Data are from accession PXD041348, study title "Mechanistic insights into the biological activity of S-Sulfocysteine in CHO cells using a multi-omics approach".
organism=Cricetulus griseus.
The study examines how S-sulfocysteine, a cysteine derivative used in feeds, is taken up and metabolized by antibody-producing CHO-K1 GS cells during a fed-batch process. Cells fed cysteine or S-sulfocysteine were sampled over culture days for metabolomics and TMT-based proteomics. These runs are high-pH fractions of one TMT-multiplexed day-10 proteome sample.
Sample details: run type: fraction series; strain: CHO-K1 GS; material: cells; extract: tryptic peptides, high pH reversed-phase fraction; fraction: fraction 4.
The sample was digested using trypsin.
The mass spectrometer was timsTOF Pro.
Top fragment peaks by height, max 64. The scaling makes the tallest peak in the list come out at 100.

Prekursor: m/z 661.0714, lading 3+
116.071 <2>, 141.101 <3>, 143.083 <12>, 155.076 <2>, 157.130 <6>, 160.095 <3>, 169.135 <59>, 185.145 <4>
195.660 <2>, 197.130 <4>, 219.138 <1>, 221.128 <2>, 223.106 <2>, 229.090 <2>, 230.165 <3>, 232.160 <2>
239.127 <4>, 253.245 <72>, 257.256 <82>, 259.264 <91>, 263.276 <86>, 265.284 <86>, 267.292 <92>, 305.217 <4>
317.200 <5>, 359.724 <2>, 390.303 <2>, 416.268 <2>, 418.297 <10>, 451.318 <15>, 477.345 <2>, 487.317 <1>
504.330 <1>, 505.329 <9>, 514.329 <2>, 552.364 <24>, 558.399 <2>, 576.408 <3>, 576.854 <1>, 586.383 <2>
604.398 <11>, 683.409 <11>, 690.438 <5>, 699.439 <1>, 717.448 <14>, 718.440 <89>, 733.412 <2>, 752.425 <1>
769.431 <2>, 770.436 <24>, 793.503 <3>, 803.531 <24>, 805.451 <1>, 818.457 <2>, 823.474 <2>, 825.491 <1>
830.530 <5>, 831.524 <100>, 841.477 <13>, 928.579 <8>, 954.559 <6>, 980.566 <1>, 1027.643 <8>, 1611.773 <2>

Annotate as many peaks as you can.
[(451.32, "y1"), (552.36, "y2"), (683.41, "y3"), (770.44, "y4"), (841.48, "y5"), (954.56, "y6"), (418.30, "b1"), (505.33, "b2"), (604.40, "b3"), (718.44, "b5"), (831.52, "b6"), (928.58, "b7"), (1027.64, "b8"), (752.43, "y4-H2O"), (487.32, "b2-H2O"), (586.38, "b3-H2O"), (390.30, "a1"), (576.41, "a3"), (803.53, "a6")]

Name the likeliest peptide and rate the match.
[+304.2071]-ISVGGLPVLASMTK[+304.2071] [99%]

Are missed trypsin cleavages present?
None.